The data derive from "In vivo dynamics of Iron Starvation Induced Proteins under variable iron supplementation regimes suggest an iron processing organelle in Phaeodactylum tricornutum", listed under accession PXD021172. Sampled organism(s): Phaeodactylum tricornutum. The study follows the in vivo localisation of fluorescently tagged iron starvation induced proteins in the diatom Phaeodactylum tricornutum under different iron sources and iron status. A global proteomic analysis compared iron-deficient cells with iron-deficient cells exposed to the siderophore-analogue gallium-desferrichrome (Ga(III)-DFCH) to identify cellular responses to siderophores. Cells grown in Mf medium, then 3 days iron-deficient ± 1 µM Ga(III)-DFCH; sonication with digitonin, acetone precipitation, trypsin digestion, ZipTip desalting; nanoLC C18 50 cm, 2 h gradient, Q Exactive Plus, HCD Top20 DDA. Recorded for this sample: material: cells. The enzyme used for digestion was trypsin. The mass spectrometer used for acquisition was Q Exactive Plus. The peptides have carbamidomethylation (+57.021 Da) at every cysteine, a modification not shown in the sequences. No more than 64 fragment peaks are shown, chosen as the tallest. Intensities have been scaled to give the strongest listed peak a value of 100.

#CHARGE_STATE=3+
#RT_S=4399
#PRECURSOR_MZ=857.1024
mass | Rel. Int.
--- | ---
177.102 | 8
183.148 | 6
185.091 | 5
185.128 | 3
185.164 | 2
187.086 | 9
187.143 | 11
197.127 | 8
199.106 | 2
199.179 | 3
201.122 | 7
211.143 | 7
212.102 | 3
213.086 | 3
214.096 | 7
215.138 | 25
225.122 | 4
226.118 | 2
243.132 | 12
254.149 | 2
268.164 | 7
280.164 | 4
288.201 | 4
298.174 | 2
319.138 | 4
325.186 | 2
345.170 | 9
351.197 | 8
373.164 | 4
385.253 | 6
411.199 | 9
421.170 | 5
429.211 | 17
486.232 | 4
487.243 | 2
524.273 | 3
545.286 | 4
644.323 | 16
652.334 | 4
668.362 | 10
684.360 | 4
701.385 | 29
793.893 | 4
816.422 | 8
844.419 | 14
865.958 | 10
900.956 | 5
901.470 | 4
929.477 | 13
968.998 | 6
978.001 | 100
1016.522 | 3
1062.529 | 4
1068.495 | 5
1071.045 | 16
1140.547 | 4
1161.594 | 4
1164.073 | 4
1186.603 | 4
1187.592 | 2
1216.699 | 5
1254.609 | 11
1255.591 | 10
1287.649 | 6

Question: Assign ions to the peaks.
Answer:
| m/z | ion |
|---|---|
| 183.148 | int(PL-CO) |
| 185.128 | int(LA) |
| 211.143 | int(PL) |
| 215.138 | a2+ |
| 225.122 | b2-H2O+ |
| 243.132 | b2+ |
| 268.164 | int(PGI) |
| 288.201 | y2+ |
| 345.170 | int(WW-CO) |
| 351.197 | y5++ |
| 373.164 | int(WW) |
| 385.253 | y3+ |
| 411.199 | b3-H2O+ |
| 429.211 | b3+ |
| 644.323 | y10++ |
| 684.360 | y5-NH3+ |
| 701.385 | y5+ |
| 793.893 | y13++ |
| 816.422 | y6+ |
| 844.419 | y14++ |
| 900.956 | y15++ |
| 929.477 | y16++ |
| 968.998 | y17-H2O++ |
| 978.001 | y17++ |
| 1062.529 | y18-NH3++ |
| 1071.045 | y18++ |
| 1164.073 | y19++ |
| 1186.603 | y9+ |
| 1287.649 | y10+ |

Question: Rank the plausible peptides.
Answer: ELWWPGITLADTQEIDCRPLR
Estimated confidence: 0.99

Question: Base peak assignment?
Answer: You are looking at y17++ at m/z 978.001, which corresponds to the last 17 residues (PGITLADTQEIDCRPLR), charge 2+.

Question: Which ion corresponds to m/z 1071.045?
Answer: That's y18++ at m/z 1071.045, in other words the last 18 residues (WPGITLADTQEIDCRPLR), charge 2+.

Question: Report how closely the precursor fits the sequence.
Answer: Using the theoretical m/z of 857.1004, one obtains an error of +2.3 ppm.